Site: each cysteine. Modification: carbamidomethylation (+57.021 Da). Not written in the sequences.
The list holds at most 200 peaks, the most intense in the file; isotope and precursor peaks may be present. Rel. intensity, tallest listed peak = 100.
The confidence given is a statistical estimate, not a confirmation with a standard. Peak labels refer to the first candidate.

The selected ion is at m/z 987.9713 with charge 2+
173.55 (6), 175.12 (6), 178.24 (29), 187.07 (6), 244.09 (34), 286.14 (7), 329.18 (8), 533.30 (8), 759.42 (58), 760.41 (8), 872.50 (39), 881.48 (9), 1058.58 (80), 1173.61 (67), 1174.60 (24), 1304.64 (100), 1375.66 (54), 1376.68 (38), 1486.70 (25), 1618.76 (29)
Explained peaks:
- y1, 175.12
- b2, 187.07
- b3, 244.09
- internal GLD, 286.14
- y7, 759.42
- y8, 872.50
- y9, 1058.58
- y10, 1173.61
- y11, 1304.64
- y12, 1375.66
- y13-NH3, 1486.70
- y14, 1618.76
Peptide call: GEGLDQAMDWLSNALQAR
Estimated probability: 99%
PTMs: none
Elemental formula: C83H131N25O29S
Calculated monoisotopic mass: 1973.9265 Da
Mass error: +0.8 ppm
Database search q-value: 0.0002
Protein: ADP-ribosylation factor-like protein 1 (LOC118263374, A0A9R0CW47)
Residues: 162-179
Taxon: Spodoptera frugiperda
Measured neutral mass: 1973.928 Da
Order taken from the database: G1-E2, D5-Q6, S12-A17

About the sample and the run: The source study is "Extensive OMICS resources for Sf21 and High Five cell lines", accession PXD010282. Organisms in this study: Spodoptera frugiperda and Trichoplusia ni. Cell pellets lysed by sonication in RapiGest, reduced/alkylated, TCA precipitated, LysC/trypsin digested, HLB desalted, offline high-pH RP fractionation into 10 pooled fractions; nanoLC-MS/MS DDA HCD on Orbitrap Fusion Lumos. Cleaved with trypsin. Charge deconvolution was applied to those fragments whose charge was readable.